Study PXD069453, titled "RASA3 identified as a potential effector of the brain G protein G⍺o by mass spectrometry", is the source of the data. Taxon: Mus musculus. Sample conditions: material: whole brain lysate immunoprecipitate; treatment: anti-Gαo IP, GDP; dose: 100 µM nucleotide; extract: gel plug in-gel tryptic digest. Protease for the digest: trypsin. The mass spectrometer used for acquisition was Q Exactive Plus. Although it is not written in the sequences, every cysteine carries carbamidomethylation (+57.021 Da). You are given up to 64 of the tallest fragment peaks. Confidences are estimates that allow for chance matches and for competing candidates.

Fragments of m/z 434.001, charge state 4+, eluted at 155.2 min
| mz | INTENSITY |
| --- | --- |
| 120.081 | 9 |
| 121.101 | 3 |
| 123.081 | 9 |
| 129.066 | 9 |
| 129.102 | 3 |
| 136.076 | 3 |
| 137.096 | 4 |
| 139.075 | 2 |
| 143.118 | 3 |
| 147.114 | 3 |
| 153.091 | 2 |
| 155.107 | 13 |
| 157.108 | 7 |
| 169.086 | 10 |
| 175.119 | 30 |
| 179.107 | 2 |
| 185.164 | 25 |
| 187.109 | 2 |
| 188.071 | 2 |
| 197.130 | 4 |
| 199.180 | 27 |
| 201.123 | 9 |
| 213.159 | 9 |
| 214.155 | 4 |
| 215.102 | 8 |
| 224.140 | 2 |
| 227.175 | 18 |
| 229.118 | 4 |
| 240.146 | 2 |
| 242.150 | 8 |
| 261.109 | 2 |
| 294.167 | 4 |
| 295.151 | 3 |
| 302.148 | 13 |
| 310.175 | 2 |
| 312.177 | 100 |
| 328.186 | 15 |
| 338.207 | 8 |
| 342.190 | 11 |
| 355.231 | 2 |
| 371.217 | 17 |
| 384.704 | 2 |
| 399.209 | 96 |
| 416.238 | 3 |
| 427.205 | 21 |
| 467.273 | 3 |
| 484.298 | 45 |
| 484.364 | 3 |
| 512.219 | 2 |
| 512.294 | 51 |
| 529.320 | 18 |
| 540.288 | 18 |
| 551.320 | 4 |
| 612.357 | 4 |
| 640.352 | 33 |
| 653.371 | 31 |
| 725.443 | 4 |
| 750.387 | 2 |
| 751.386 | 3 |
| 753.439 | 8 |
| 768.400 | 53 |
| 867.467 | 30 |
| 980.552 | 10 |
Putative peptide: RQGGIQLLVDLLDHR
P(correct): 0.99
Mods: none
Theoretical neutral mass: 1731.9744 Da
Explained intensity: 83%
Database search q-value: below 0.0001
Order taken from the database: R1-G3
Explained peaks: 312.177 y2, 399.209 b4, 768.400 y6, 512.294 b5, 484.298 a5, 640.352 b6, 653.371 y5, 867.467 y7, 175.119 y1, 199.180 internal LL-CO, 185.164 internal LV-CO, 427.205 y3, 227.175 internal LL, 540.288 y4, 371.217 a4, 328.186 internal LVD, 342.190 b3, 980.552 y8, 201.123 internal DL-CO, 213.159 internal LV, 753.439 b7, 215.102 internal VD, 242.150 internal IQ, 157.108 y1-H2O, 214.155 internal IQ-CO, 725.443 a7, 612.357 a6, 294.167 y2-H2O, 229.118 internal DL, 295.151 y2-NH3, 384.704 y6²⁺, 355.231 internal IQL, 750.387 y6-H2O, 187.109 internal VD-CO